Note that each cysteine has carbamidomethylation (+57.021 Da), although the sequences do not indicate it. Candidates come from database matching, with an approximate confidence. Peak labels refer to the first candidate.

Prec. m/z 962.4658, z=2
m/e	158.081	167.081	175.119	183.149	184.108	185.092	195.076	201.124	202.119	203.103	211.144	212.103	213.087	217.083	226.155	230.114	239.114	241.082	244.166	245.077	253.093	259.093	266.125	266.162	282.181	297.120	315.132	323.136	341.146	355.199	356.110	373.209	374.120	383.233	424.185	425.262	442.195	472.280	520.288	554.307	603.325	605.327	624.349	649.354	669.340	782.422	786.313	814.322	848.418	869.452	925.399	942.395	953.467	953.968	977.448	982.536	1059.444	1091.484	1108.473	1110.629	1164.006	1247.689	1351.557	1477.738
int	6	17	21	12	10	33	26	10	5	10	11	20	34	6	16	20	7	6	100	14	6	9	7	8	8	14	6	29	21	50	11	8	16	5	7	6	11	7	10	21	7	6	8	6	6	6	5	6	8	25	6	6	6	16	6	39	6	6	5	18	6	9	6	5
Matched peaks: 175.119 [y1 +R] | 425.262 [y3 +LH] | 554.307 [y4 +E] | 669.340 [y5 +D] | 782.422 [y6 +L] | 869.452 [y7 +S] | 982.536 [y8 +L] | 1110.629 [y9 +K] | 1247.689 [y10 +H] | 624.349 [y10++] | 1477.738 [y12 +DD] | 848.418 [y14++ +SM] | 942.395 [b8] | 201.124 [a2] | 953.467 [precursor-H2O++] | 953.968 [precursor-NH3++]
Suggested sequence: EVSMDDHKLSLDELHR, probability 0.99
PTMs: none; Precursor mass error: +0.7 ppm; Explained intensity: 24%; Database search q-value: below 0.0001; Protein match: Sodium/potassium-transporting ATPase subunit alpha-1 (Atp1a1, Q8VDN2); Measured neutral mass: 1922.917 Da; Order not shown by the fragments: E1-V2, S3-M4, L14-H15

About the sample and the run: The sample analysed here came from Mus musculus. The sample: strain: C57; material: sensorimotor cortex homogenate; treatment: alpha-synuclein preformed fibrils; time: 3 months post-injection; extract: phosphopeptide enrichment (PolyMAC). Proteins were cut into peptides with trypsin. Spectra were acquired by HCD fragmentation; the instrument was Orbitrap Fusion Lumos.